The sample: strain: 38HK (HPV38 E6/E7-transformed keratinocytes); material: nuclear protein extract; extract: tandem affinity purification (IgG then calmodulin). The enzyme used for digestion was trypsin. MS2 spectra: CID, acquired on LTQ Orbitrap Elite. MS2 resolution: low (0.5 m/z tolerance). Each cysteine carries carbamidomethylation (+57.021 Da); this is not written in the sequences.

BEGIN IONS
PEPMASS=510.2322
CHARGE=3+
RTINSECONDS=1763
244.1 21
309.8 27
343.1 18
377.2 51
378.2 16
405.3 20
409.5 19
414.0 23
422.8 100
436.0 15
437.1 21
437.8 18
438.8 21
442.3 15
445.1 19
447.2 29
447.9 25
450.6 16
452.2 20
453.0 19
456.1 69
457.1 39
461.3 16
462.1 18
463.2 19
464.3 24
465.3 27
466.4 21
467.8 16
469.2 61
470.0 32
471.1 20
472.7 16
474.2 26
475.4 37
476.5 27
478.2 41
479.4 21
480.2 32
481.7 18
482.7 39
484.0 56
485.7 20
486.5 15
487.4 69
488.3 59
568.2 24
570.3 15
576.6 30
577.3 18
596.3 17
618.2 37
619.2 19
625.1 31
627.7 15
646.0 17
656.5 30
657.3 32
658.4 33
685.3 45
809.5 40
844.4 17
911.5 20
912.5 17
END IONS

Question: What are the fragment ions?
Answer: [(377.2, "y3 +TTR"), (618.2, "y5 +IQ"), (309.8, "y5(2+)"), (844.4, "y7 +PE"), (422.8, "y7(2+)"), (480.2, "y8(2+) +D"), (657.3, "y11(2+) +GHC"), (570.3, "b5"), (685.3, "b6 +D"), (343.1, "b6(2+)"), (911.5, "b8 +PE"), (456.1, "b8(2+)"), (576.6, "b10(2+) +IQ"), (378.2, "y3 isotope"), (619.2, "y5 isotope")]

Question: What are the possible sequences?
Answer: TNGHCDPEIQTTR, probability 0.99

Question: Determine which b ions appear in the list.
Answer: b5, b6, b8 and b10.

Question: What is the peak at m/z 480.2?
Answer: Peak at m/z 480.2, assigned y8(2+): the last 8 residues (DPEIQTTR), charge 2+.

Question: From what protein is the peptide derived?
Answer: CTTNBP2 N-terminal-like protein (CTTNBP2NL, Q9P2B4), residues 348 to 360.